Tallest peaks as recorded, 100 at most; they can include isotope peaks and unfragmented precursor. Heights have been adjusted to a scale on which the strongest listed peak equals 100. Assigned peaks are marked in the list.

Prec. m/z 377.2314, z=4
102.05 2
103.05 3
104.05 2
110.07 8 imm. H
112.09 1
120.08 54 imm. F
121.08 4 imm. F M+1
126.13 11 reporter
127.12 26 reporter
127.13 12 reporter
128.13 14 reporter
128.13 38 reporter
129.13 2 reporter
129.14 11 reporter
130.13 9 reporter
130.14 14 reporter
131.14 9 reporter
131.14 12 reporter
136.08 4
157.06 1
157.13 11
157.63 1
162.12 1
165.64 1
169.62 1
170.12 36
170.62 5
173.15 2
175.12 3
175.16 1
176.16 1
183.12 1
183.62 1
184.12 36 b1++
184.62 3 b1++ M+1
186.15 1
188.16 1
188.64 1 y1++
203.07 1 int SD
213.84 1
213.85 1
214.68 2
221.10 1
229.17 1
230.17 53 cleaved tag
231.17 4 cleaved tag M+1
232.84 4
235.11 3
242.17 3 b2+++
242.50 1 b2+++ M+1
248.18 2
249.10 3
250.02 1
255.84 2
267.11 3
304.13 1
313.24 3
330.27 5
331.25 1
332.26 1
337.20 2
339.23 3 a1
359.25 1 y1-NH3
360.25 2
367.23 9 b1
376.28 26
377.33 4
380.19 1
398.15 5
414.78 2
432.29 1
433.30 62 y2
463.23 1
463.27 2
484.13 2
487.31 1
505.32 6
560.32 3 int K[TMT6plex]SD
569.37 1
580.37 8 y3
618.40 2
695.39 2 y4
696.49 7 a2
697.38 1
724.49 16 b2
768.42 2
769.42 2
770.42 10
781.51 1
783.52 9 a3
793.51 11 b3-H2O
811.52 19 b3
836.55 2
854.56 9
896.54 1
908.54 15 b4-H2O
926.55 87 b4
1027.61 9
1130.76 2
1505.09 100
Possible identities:
1) [TMT6plex]-HK[TMT6plex]SDFGK[TMT6plex] (98%)
PTMs: a TMT 6/10/11-plex tag on the N-terminus, a TMT 6/10/11-plex tag on K2 and a TMT 6/10/11-plex tag on K7
Elemental formula: C60[13C]12H115N14[15N]3O17
Monoisotopic mass: 1504.8970 Da
Precursor error: -0.4 ppm
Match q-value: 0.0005
Source protein: Calreticulin (CALR, P27797)
Protein positions: 42-48
Taxon: Homo sapiens

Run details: Taxonomy: Homo sapiens. Experimental condition: material: esophageal biopsy; multiplexed: Barrett's esophagus, paired adjacent normal and non-Barrett's control biopsies. Digestion: trypsin. Instrument: Q Exactive HF-X. Multiply charged fragments may be listed at their singly charged m/z, since the data were charge-deconvoluted.